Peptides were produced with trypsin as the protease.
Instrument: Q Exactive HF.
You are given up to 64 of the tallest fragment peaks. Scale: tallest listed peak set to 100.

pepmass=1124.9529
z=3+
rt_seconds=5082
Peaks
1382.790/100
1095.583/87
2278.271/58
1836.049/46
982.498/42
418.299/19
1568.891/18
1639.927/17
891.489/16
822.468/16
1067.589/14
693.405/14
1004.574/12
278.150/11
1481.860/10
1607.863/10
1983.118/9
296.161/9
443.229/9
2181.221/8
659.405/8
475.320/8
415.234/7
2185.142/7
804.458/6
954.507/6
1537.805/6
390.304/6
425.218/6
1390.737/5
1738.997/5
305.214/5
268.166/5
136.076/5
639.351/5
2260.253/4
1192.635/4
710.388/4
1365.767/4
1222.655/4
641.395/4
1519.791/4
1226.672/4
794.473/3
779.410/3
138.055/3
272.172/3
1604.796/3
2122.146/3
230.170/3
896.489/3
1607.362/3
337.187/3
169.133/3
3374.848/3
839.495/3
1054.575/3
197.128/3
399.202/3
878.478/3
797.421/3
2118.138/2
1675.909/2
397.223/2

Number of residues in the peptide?
A total of 26 residues.

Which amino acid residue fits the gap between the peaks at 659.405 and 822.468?
Taking the difference yields 163.063, in agreement with tyrosine (Y), residue mass 163.063.

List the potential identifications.
1. [+304.2071]-IGPSYC[+57.0215]LPPTFPVASVPC[+57.0215]K[+304.2071]PGGPIPR (0.99)

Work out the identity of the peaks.
1382.790,y(10)+
1095.583,b(7)+
2278.271,y(19)+
1836.049,y(15)+
982.498,b(6)+
418.299,b(1)+
1568.891,y(12)+
1639.927,y(13)+
822.468,b(5)+
1067.589,a(7)+
693.405,y(7)+
278.150,PPT-H2O internal
1481.860,y(11)+
1983.118,y(16)+
296.161,PPT internal
443.229,PPTF internal
2181.221,y(18)+
659.405,b(4)+
475.320,b(2)+
415.234,FPVA internal
804.458,b(5)-H2O+
954.507,a(6)+
1537.805,b(11)+
390.304,a(1)+
1390.737,b(10)+
1738.997,y(14)+
305.214,tag ion
268.166,PVA internal
136.076,Imm-Y
639.351,PPTFPV internal
2260.253,y(19)-H2O+
1192.635,b(8)+
1365.767,y(10)-NH3+
641.395,b(4)-H2O+
1519.791,b(11)-H2O+
794.473,a(5)+
272.172,y(2)+
169.133,PV-CO internal
197.128,PV internal

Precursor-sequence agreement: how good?
The calculated m/z equals 1124.9534; accordingly, the error equals -0.4 ppm.

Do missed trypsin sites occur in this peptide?
No missed cleavages.

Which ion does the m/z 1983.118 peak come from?
At m/z 1983.118: y(16)+, corresponding to the last 16 residues (FPVASVPCKPGGPIPR), charge 1+.